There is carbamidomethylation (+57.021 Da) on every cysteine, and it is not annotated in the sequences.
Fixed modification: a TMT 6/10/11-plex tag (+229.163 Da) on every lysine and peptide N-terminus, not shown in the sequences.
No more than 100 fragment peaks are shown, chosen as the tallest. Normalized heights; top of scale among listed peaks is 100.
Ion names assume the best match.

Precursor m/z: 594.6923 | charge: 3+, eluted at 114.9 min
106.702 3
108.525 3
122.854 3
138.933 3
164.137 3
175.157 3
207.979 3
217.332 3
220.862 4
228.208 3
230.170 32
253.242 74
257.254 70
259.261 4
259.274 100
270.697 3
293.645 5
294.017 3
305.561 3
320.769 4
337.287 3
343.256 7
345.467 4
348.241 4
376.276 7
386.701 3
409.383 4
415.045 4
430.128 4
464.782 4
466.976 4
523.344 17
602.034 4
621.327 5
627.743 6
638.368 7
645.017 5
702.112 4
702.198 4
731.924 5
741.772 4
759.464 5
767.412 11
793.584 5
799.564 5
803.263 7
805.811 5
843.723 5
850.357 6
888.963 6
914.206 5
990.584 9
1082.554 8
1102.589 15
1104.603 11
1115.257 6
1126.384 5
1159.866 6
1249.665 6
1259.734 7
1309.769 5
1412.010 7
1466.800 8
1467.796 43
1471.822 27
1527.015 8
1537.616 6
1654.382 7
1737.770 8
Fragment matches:
y1 +K	376.276
y2 +F	523.344
y3 +D	638.368
y4 +E	767.412
y7 +ESV	1082.554
b1 +L	343.256
b7	1259.734
intact tag	230.170
Best candidate: LKESVEDFK
Conf.: fairly high
Precursor error: +0.4 ppm | Backbone bonds with an ion: 6 of 8 | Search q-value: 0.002 | Protein: Uncharacterized protein (MGAL_10B018132, A0A8B6GAU2) | Neutral mass: 1781.055 Da | Order taken from the database: E3-V5

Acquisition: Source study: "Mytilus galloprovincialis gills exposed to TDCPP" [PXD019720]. The sample originates from Mytilus galloprovincialis. Sample details: run type: fraction series; material: gills; mixed conditions: control, solvent control (acetone) and TDCPP 10 µg/L at 7 and 28 days; extract: high pH reversed-phase peptide fraction; fraction: fraction 5. Peptides were produced with trypsin as the protease. MS/MS acquired on LTQ Orbitrap Elite.